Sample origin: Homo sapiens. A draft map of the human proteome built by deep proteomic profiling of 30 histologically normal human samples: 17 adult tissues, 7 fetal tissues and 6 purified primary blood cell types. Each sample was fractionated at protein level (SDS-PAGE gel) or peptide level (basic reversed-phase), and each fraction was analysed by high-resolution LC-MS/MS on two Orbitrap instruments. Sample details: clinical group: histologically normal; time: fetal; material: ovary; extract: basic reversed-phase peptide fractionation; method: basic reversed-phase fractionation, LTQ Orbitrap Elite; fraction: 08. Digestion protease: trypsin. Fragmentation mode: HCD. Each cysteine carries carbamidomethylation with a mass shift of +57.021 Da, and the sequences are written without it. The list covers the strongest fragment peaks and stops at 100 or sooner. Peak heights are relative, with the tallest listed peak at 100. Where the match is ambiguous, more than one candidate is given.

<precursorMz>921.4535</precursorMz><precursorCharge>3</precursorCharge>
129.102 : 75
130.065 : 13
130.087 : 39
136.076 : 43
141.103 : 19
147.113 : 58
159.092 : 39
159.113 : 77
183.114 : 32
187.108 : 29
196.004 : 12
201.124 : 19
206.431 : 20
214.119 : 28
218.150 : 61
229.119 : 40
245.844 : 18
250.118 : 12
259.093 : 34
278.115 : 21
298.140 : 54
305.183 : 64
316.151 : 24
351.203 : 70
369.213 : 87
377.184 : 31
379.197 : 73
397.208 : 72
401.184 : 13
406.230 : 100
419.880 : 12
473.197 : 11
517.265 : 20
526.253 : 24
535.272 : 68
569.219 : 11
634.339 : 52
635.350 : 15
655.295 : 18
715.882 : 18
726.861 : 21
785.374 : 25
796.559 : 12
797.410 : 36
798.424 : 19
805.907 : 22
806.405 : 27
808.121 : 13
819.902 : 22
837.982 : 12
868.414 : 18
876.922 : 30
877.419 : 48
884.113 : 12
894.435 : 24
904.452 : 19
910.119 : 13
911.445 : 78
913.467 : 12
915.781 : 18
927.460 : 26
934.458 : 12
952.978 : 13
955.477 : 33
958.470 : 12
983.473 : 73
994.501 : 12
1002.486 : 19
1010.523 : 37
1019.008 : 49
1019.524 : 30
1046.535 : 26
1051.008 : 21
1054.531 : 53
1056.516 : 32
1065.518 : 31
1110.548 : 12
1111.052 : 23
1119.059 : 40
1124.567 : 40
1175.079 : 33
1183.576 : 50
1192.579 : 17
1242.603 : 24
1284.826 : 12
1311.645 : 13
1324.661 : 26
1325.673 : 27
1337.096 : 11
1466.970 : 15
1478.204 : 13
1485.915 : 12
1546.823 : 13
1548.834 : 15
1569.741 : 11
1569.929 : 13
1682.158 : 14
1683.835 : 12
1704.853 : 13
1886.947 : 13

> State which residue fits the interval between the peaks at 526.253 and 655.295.
With a residue mass of 129.043, glutamate (E) matches the gap of 129.042.

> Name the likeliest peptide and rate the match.
1. (pyro)-QVSVEEAKNRAEQWNVNYVETSAK 99%

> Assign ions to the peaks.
{"y4": 406.230, "a4": 369.213, "y8": 911.445, "VS-CO internal": 159.113, "y1-H2O": 129.102, "b4-H2O": 379.197, "b17++": 983.473, "b4": 397.208, "y5": 535.272, "y3": 305.183, "y2": 218.150, "y1": 147.113, "b3": 298.140, "y18++": 1054.531, "y6": 634.339, "y20++": 1183.576, "y17++": 1019.008, "b15++ M+1": 877.419, "imm. Y": 136.076, "y19++": 1119.059, "VE internal": 229.119, "b10": 1124.567, "y1-NH3": 130.087, "imm. W": 159.092, "y9": 1010.523, "y7": 797.410, "EE internal": 259.093, "a2": 183.114, "VNY internal": 377.184, "b15++": 876.922, "VS internal": 187.108, "NV internal": 214.119, "b12 M+1": 1325.673, "b12": 1324.661, "y8-NH3": 894.435, "b5": 526.253, "SVE internal": 316.151, "y19-NH3++ M+1": 1111.052, "b14++": 819.902, "NY internal": 278.115, "b13++": 726.861, "y5-H2O": 517.265, "y2-NH3": 201.124, "b6": 655.295, "b15-NH3++": 868.414, "parent-NH3+++": 915.781, "NY-CO internal": 250.118, "y19-NH3++": 1110.548}

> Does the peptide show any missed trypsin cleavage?
Uncut after K8 and R10; total 2.

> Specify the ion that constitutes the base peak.
The peak at m/z 406.230 is assigned to y4, which represents the last 4 residues (TSAK), charge 1+.

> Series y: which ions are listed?
y1, y2, y3, y4, y5, y6, y7, y8, y9, y17, y18, y19 and y20.